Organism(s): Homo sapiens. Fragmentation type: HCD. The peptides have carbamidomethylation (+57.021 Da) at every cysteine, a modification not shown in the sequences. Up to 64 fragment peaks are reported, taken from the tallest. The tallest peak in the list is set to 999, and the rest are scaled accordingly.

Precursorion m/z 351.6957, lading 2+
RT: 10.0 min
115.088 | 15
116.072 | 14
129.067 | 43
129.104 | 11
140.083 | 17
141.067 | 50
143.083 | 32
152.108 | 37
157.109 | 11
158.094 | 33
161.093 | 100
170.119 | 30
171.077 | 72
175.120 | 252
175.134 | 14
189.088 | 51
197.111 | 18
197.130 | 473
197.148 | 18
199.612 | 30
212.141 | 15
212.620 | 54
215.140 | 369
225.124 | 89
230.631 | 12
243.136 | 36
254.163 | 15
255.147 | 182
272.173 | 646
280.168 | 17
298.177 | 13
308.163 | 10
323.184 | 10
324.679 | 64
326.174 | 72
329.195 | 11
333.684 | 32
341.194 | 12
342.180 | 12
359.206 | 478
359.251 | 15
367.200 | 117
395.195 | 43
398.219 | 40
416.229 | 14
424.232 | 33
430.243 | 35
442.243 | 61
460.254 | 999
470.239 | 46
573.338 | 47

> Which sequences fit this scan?
ELTSPR 99%

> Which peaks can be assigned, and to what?
y1-H2O: 157.11
y1-NH3: 158.09
internal TS-CO: 161.09
internal TS-H2O: 171.08
y1: 175.12
internal TS: 189.09
a2: 215.14
b2-H2O: 225.12
y4++: 230.63
b2: 243.14
y2-H2O: 254.16
y2-NH3: 255.15
y2: 272.17
b3-H2O: 326.17
y3-H2O: 341.19
y3-NH3: 342.18
y3: 359.21
y4-H2O: 442.24
y4: 460.25
y5: 573.34

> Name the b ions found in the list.
b2.